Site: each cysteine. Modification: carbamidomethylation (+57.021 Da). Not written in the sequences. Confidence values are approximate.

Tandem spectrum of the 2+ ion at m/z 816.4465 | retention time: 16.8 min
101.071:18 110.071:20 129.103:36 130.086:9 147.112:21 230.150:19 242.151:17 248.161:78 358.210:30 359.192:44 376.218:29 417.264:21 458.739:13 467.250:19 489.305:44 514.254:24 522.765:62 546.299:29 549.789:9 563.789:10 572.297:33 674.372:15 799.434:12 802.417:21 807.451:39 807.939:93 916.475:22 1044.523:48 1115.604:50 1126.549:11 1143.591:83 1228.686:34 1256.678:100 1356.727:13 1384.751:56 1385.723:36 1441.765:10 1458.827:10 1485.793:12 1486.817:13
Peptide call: RFLEQQNQVLQTK
Chance of being right: 99%
Formula: C71H118N22O22 | Monoisotopic mass: 1630.8791 Da | Precursor error: -0.4 ppm | Cleavages seen: 10 of 12 | Cleavage: one end was not made by the enzyme
Fragment assignments: 147.11 = y1, 248.16 = y2, 376.22 = y3, 489.31 = y4, 417.26 = b3, 546.30 = b4, 674.37 = b5, 802.42 = b6, 916.48 = b7, 458.74 = b7^2, 1044.52 = b8, 522.77 = b8^2, 1143.59 = b9, 572.30 = b9^2, 1256.68 = b10, 1384.75 = b11, 1485.79 = b12, 129.10 = y1-18, 130.09 = y1-17, 230.15 = y2-18, 358.21 = y3-18, 359.19 = y3-17, 514.25 = b8-17^2, 1126.55 = b9-17, 563.79 = b9-17^2, 1115.60 = a9, 1228.69 = a10, 807.45 = precursor-18^2, 807.94 = precursor-17^2, 242.15 = int. LQ, 101.07 = Imm-Q

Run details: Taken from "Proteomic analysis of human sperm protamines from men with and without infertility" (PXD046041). The material is from Homo sapiens. Recorded for this sample: material: sperm; extract: acid-extracted protamines, gel bands of protamine 1 and 2. For digestion, trypsin was used. Analysis was carried out on Orbitrap Fusion Lumos.